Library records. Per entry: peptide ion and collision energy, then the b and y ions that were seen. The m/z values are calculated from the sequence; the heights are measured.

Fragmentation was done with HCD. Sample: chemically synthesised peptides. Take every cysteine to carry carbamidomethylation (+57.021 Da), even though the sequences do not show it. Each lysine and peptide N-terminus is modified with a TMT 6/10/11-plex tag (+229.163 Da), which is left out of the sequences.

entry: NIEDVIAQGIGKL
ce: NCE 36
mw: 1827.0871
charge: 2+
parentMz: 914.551
mz: [344.213, 457.297, 489.360, 546.381, 586.340, 659.465, 701.367, 716.487, 800.435, 844.545, 849.004, 915.582, 984.556, 1028.667, 1112.615, 1127.735, 1169.636, 1282.720, 1371.804]
I: [36, 21, 13, 40, 20, 11, 100, 31, 56, 22, 33, 45, 30, 24, 19, 18, 17, 8, 13]
annotation: ["b1", "b2", "y2", "y3", "b3", "y4", "b4", "y5", "b5", "y6", "b12++", "y7", "b7", "y8", "b8", "y9", "b9", "b10", "y11"]

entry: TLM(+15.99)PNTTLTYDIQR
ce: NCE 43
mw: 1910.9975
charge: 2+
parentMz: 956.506
mz: [175.119, 303.178, 331.218, 416.262, 444.302, 531.289, 591.337, 694.352, 795.400, 903.481, 908.484, 1009.531, 1110.579, 1224.622, 1321.675]
I: [70, 15, 100, 95, 73, 10, 12, 7, 6, 2, 8, 8, 2, 2, 14]
annotation: ["y1", "y2", "b1", "y3", "b2", "y4", "b3", "y5", "y6", "b6", "y7", "y8", "y9", "y10", "y11"]

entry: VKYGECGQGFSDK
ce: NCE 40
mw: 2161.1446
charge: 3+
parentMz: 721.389
mz: [329.239, 343.752, 376.276, 425.284, 453.794, 491.303, 518.316, 578.335, 598.331, 626.842, 686.497, 690.871, 719.382, 725.403, 782.425, 792.916, 836.432, 849.560, 893.945, 906.581, 910.483, 917.464, 967.505, 1035.624, 1127.535, 1195.655, 1252.676, 1256.578, 1313.599, 1380.735, 1437.756, 1476.663, 1833.921]
I: [28, 14, 100, 8, 10, 21, 24, 49, 16, 15, 15, 25, 21, 16, 42, 4, 1, 6, 7, 5, 5, 7, 17, 11, 9, 5, 6, 3, 7, 4, 3, 6, 2]
annotation: ["b1", "b2++", "y1", "b3++", "b4++", "y2", "b5++", "y3", "b6++", "b7++", "b2", "b8++", "b9++", "y4", "y5", "b10++", "b11++", "b3", "b12++", "b4", "y6", "y12++", "y7", "b5", "y8", "b6", "b7", "y9", "y10", "b8", "b9", "y11", "y12"]

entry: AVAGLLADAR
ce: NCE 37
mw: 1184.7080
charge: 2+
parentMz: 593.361
mz: [175.119, 246.156, 301.207, 361.183, 400.276, 432.220, 471.313, 528.334, 545.304, 641.418, 715.410, 754.502, 786.447, 825.540, 885.515, 940.567]
I: [15, 100, 17, 2, 15, 1, 9, 14, 1, 25, 5, 12, 7, 5, 7, 32]
annotation: ["y1", "y2", "b1", "y3", "b2", "y4", "b3", "b4", "y5", "b5", "y7", "b6", "y8", "b7", "y9", "b8"]